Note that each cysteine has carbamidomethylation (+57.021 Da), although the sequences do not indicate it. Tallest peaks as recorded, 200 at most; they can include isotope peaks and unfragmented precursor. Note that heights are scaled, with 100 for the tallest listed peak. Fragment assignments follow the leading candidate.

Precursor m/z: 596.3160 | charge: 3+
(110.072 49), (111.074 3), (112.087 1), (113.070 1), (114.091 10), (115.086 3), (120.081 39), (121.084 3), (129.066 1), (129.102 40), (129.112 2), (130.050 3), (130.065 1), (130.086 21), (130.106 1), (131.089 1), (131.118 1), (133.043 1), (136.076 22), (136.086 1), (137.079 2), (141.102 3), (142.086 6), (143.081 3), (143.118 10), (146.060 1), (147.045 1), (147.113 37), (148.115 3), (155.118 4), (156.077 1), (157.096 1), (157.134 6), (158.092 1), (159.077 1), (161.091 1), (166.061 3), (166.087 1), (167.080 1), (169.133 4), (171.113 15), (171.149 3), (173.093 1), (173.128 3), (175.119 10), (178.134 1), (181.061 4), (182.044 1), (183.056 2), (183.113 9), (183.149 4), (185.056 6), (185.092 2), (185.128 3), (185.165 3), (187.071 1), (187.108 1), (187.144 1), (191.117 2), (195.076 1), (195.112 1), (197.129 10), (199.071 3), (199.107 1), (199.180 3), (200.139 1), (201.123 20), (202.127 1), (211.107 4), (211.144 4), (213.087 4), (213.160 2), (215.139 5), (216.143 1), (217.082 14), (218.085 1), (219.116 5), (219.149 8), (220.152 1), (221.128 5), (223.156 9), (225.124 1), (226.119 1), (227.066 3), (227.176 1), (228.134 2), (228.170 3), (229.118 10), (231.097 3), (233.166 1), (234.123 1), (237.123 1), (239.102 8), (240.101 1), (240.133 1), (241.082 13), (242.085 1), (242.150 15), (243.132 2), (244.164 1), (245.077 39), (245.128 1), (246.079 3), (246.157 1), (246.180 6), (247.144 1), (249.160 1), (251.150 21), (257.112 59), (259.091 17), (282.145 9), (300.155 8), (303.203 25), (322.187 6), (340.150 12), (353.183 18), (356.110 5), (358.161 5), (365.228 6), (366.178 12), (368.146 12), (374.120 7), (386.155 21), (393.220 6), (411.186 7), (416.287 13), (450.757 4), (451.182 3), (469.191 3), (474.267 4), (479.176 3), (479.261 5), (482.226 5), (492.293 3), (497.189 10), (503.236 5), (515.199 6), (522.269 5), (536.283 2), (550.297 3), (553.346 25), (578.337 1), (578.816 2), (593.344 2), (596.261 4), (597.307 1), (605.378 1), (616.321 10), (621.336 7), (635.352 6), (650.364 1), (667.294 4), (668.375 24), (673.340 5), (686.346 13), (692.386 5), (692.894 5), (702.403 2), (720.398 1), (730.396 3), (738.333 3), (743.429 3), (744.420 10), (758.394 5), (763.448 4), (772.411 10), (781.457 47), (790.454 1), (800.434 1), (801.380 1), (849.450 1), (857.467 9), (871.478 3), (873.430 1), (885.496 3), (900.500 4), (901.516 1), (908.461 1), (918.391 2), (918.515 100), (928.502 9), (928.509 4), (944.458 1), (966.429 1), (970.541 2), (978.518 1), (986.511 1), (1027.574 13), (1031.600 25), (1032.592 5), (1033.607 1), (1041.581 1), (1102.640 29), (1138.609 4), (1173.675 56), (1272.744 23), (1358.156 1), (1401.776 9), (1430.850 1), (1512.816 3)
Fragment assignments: 147.11 y1, 246.18 y2, 303.20 y3, 416.29 y4, 553.35 y5, 668.38 y6, 781.46 y7, 918.52 y8, 1031.60 y9, 1102.64 y10, 1173.68 y11, 1272.74 y12, 1401.78 y13, 142.09 b1, 257.11 b2, 386.16 b3, 515.20 b4, 129.10 y1-H2O, 130.09 y1-NH3, 228.17 y2-H2O, 650.36 y6-H2O, 763.45 y7-H2O, 900.50 y8-H2O, 450.76 y8-H2O²⁺, 578.34 y11-H2O²⁺, 692.39 y13-H2O²⁺, 1512.82 y14-H2O, 239.10 b2-H2O, 368.15 b3-H2O, 497.19 b4-H2O, 667.29 b6-H2O, 738.33 b7-H2O, 114.09 a1, 229.12 a2, 358.16 a3, 115.09 internal AA-CO, 143.08 internal AA, 143.12 internal VA-CO, 157.10 internal GV, 157.13 internal AL-CO, 171.11 internal VA, 185.13 internal AL, 217.08 internal DE-CO, 223.16 internal LH-CO, 227.07 internal DE-H2O, 231.10 internal EE-CO, 241.08 internal EE-H2O, 242.15 internal VAA, 245.08 internal DE, 251.15 internal LH, 259.09 internal EE, 282.15 internal EVA-H2O, 300.16 internal EVA, 322.19 internal ALH, 356.11 internal DEE-H2O, 366.18 internal HLD, 374.12 internal DEE, 479.26 internal LHLD, 503.24 internal HLDH, 110.07 Imm-H, 111.07 Imm-H isotope, 131.09 y1-NH3 isotope, 148.12 y1 isotope, 218.09 internal DE-CO isotope, 242.09 internal EE-H2O isotope, 246.08 internal DE isotope, 692.89 y13-H2O²⁺ isotope
Candidate: (+27.99)-LDEEVAALHLDHLGVK 60%
Neutral mass: 1785.926 Da

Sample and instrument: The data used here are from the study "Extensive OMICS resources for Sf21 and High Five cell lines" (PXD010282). Species in the dataset: Spodoptera frugiperda and Trichoplusia ni. Conditions of this sample: strain: Sf21; material: cells; extract: tryptic peptides, high pH reversed-phase prefractionated; method: MaxQuant Andromeda peak list, HCD FTMS. The protein sample was treated with trypsin for digestion. Fragment peaks have been charge-reduced to 1+ wherever their charge could be determined.